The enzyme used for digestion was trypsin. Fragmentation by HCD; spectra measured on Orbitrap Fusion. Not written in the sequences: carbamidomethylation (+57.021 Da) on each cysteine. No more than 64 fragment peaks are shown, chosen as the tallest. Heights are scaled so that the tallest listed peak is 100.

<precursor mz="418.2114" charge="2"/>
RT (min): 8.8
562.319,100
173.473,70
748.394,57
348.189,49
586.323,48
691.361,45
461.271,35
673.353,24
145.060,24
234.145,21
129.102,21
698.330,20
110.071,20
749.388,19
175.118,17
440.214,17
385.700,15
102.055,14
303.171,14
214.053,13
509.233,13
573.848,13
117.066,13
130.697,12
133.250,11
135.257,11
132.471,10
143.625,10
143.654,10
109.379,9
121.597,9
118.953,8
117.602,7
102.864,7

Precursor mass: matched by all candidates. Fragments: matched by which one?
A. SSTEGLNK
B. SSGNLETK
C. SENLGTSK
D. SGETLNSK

D.

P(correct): 0.99
Assignments: y2 234.145, y3 348.189, y4 461.271, y5 562.319, y6 691.361, b2 145.060, y1-H2O 129.102, y6-H2O 673.353, a2 117.066, imm E 102.055